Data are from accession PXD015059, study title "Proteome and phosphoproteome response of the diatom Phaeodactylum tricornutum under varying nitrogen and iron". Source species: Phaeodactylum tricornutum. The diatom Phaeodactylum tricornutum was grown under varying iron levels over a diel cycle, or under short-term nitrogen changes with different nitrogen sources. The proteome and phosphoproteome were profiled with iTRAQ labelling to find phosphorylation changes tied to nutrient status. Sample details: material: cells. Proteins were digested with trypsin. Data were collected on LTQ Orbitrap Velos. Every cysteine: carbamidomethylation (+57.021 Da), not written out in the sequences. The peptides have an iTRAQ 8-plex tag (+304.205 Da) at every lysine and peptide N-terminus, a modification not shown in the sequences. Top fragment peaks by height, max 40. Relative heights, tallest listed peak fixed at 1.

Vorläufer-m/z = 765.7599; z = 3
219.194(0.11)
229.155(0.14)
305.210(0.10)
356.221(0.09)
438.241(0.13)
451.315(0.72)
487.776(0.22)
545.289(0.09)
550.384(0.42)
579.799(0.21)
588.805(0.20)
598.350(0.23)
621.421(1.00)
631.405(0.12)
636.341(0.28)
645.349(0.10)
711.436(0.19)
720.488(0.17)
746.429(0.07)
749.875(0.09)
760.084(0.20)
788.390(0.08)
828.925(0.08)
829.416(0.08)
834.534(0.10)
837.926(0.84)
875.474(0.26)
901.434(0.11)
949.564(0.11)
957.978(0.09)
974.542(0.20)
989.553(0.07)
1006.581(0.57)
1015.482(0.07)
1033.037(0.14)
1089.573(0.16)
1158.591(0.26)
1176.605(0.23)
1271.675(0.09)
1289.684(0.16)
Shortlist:
#1 AALADEVDSIGN(deam)NVAVK: 80%
#2 AALADEVDSIGNN(deam)VAVK: 15%
From protein: Transmembrane protein (PHATRDRAFT_46395, B7G128); Location: 63-79; Organism: Phaeodactylum tricornutum; Neutral mass: 2294.258 Da
Interpreted peaks for the leading candidate: 621.421 = y3+ | 451.315 = y1+ | 1006.581 = y7+ | 550.384 = y2+ | 875.474 = b6+ | 1158.591 = b9-H2O+ | 1176.605 = b9+ | 974.542 = b7+ | 760.084 = p-NH3+++ | 720.488 = y4+ | 1289.684 = b10+ | 1089.573 = b8+ | 631.405 = b4+ | 949.564 = y6+ | 305.210 = tag ion | 834.534 = y5+ | 1271.675 = b10-H2O+ | 989.553 = y7-NH3+ | 746.429 = b5+